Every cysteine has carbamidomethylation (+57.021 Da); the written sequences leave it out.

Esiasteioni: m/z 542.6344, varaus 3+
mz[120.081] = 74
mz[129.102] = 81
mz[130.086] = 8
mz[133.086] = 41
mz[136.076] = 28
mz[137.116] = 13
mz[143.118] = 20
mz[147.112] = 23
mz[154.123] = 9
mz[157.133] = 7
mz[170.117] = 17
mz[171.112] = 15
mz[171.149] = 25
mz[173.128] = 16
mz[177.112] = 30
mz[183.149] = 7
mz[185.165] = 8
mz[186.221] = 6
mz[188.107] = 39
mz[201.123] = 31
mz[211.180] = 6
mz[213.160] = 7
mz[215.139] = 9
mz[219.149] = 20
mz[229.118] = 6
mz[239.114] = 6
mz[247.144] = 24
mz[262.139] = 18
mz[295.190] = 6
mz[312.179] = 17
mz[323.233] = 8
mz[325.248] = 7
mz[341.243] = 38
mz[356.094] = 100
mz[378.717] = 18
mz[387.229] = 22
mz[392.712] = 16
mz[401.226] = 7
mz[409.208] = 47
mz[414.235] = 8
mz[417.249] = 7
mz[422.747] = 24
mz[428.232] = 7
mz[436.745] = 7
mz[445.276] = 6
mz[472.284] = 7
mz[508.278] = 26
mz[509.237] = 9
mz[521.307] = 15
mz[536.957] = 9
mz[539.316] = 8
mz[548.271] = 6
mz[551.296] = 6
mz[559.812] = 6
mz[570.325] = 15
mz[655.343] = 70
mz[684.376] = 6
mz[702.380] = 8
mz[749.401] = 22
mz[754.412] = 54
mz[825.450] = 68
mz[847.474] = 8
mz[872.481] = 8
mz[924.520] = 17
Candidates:
- KSTKQEVAVFVFDK | 0.99
Mods: none | Precursor error: -0.7 ppm | Intensity explained: 46% | Backbone bonds with an ion: 10 of 13 | From protein: SCY1-like protein 2 (SCYL2, Q6P3W7)
Peak annotations: 120.081 (imm. F); 129.102 (y1-18); 130.086 (y1-17); 147.112 (y1); 262.139 (y2); 392.712 (b7-17^2+); 401.226 (b7^2+); 409.208 (y3); 417.249 (int(VAVF)); 428.232 (b8-17^2+); 436.745 (b8^2+); 445.276 (b4); 508.278 (y4); 509.237 (int(FVFD)); 536.957 (prec-17^3+); 551.296 (b10-17^2+); 559.812 (b10^2+); 655.343 (y5); 702.380 (b6); 749.401 (y13^2+); 754.412 (y6); 825.450 (y7); 872.481 (b8); 924.520 (y8)

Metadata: The sample is from Homo sapiens. Experimental condition: strain: A549; material: cells; treatment: TNF-alpha; extract: FLAG-TNF receptor complex pull-down, in-gel digestion; method: SILAC labelling; fraction: 3. Enzyme used for proteolysis: trypsin. Tandem mass spectra were obtained by HCD.